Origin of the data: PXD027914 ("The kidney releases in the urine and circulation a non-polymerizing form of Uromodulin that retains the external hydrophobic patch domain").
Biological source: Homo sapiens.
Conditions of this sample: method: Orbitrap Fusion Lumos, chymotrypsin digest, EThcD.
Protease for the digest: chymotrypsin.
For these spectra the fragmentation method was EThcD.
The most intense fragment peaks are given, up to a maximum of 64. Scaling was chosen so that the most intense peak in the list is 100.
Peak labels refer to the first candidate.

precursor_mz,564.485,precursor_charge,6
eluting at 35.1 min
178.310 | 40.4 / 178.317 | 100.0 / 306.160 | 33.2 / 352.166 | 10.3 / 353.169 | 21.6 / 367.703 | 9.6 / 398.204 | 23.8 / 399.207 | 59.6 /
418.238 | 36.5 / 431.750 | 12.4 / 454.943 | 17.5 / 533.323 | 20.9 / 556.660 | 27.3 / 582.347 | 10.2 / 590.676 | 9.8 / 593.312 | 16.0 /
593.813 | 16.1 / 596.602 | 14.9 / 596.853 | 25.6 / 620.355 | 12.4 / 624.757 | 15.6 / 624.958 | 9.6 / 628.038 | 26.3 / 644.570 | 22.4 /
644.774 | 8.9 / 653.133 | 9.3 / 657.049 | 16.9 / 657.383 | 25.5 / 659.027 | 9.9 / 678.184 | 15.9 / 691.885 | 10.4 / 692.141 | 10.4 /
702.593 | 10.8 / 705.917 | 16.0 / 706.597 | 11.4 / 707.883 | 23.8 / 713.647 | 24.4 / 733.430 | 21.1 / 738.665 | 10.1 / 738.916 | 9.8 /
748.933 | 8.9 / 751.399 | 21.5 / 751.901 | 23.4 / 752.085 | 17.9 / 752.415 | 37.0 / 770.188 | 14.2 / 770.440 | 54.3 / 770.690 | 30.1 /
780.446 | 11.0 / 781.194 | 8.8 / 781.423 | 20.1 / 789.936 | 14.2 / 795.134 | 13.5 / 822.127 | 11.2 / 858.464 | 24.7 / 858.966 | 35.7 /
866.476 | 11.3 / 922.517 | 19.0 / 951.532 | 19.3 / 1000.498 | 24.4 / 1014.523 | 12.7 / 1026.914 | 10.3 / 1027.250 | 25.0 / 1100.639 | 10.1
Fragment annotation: 866.476 is y(15)(2+); 1000.498 is z(8); 593.312 is z(10)(2+); 707.883 is z(12)(2+); 751.399 is z(13)(2+); 858.464 is z(15)(2+); 922.517 is z(16)(2+); 752.085 is z(20)(3+); 822.127 is z(22)(3+); 306.160 is c(2); 533.323 is c(4); 620.355 is c(5); 367.703 is c(6)(2+); 431.750 is c(7)(2+); 705.917 is c(13)(2+); 770.440 is c(14)(2+); 556.660 is c(15)(3+); 628.038 is c(17)(3+); 657.049 is c(18)(3+); 733.430 is c(20)(3+); 795.134 is c(22)(3+); 593.813 is z(10)(2+) iso1; 657.383 is c(18)(3+) iso1; 751.901 is z(13)(2+) iso1; 752.415 is z(20)(3+) iso1; 858.966 is z(15)(2+) iso1
ID: KC(cam)KVSNKGLPAPIEKTISKTKGQPREPQVY (prob. 0.90)
PTMs: carbamidomethylation on C2; Backbone bonds with an ion: 14 of 29; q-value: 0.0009; Measured neutral mass: 3380.866 Da